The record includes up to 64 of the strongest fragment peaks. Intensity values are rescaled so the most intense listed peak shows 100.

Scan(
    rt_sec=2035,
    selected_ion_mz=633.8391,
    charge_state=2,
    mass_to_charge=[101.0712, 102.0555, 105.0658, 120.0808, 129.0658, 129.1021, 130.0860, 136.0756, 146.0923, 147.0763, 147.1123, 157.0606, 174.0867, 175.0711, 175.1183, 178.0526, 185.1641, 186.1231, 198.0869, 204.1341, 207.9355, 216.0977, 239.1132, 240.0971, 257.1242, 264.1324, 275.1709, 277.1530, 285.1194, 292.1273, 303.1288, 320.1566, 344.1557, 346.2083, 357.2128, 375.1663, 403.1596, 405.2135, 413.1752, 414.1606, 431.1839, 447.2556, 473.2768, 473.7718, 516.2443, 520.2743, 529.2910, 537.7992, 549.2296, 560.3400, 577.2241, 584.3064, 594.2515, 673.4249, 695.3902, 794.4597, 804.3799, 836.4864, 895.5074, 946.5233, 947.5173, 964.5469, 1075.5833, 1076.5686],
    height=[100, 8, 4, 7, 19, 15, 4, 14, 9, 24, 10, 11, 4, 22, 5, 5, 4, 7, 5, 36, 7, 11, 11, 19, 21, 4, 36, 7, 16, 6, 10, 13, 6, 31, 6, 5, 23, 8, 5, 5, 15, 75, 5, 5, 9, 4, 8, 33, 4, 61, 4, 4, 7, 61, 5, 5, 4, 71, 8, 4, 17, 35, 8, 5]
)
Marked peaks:
imm. Q: 101.07
int AG: 129.07
y1-18: 129.10
y1-17: 130.09
imm. Y: 136.08
a2: 147.08
y1: 147.11
b2-18: 157.06
b2: 175.07
y2-18: 186.12
int SQ-18: 198.09
y2: 204.13
int SQ: 216.10
int QQ: 257.12
int QY-28: 264.13
y3: 275.17
int YL: 277.15
b3-18: 285.12
int QY: 292.13
b3: 303.13
int SQQ: 344.16
y4: 346.21
int ITAA: 357.21
int QYL: 405.21
b4-18: 413.18
b4-17: 414.16
b4: 431.18
y5: 447.26
y9-18^2: 473.77
y10-18^2: 537.80
y6: 560.34
b5-17: 577.22
b5: 594.25
y7: 673.42
y8: 836.49
y9-17: 947.52
y9: 964.55
y10-17: 1075.58
Possible peptides:
- SSQQYLITAAGK (very high, 99%)
Modifications: none | Chemical formula: C55H91N15O19 | Calculated monoisotopic mass: 1265.6616 Da | Matched intensity: 81% | Bond coverage: 10 of 11 | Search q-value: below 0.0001 | Source protein: PadR family transcriptional regulator (RAM_06340, A0A9R0NSF9) | Position in protein: 66-77 | Taxon: Amycolatopsis mediterranei | Order not fixed by the main ion series: none

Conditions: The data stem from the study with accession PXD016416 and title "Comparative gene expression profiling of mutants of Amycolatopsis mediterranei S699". Species of origin: Amycolatopsis mediterranei S699. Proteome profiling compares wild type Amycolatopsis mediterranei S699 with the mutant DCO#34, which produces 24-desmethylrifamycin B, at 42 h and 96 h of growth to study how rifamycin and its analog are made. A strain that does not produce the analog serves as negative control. Experimental condition: material: cells. Protein cleavage by trypsin. The spectra were recorded on Q Exactive.